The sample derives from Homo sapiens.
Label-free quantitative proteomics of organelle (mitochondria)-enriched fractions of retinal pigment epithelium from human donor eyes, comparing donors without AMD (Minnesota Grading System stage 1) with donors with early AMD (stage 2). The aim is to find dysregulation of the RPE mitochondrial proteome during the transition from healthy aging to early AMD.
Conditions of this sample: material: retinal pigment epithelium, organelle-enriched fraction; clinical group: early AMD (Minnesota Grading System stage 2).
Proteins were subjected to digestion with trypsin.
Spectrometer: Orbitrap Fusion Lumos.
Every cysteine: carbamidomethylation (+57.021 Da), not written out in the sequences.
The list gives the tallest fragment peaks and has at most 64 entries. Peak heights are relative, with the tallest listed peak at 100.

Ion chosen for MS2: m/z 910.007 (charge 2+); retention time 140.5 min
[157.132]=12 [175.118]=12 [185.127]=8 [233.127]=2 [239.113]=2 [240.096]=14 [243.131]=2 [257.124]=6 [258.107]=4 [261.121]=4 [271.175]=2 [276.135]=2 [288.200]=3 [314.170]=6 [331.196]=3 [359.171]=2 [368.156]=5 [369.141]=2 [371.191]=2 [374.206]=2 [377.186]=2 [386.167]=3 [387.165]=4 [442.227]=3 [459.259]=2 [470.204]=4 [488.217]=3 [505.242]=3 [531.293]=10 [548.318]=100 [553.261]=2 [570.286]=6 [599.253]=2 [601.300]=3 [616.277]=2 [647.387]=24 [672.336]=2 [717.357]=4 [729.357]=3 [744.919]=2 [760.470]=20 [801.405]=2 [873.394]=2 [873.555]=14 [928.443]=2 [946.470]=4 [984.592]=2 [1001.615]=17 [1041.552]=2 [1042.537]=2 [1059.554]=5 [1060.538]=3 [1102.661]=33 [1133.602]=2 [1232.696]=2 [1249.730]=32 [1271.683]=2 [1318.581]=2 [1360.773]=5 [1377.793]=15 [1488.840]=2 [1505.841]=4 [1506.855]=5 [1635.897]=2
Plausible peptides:
1. ALEQQFTQLLVPYLR: almost certain, 99%
Modifications: none
Elemental formula: C85H135N21O23
Explained intensity: 88%
Bond coverage: 12 of 14
Source protein: Interphotoreceptor matrix proteoglycan 1 (IMPG1, Q17R60)
Taxon: Homo sapiens
Order not fixed by the main ion series: A1-L2, P12-Y13
Assigned peaks:
157.13,a2
175.12,y1
185.13,b2
233.13,int(PY-CO)
240.10,int(EQ-H2O)
243.13,int(LE)
257.12,int(QQ)
258.11,int(EQ)
261.12,int(PY)
271.18,y2-NH3
276.14,int(QF)
288.20,y2
314.17,b3
368.16,int(EQQ-H2O)
371.19,int(LEQ)
374.21,int(PYL)
386.17,int(EQQ)
442.23,b4
505.24,int(QQFT)
531.29,y4-NH3
548.32,y4
553.26,b5-NH3
570.29,b5
647.39,y5
717.36,b6
744.92,y12-NH3++
760.47,y6
873.56,y7
928.44,b8-H2O
946.47,b8
984.59,y8-NH3
1001.62,y8
1059.55,b9
1102.66,y9
1232.70,y10-NH3
1249.73,y10
1271.68,b11
1360.77,y11-NH3
1377.79,y11
1505.84,y12
1506.86,y12 13C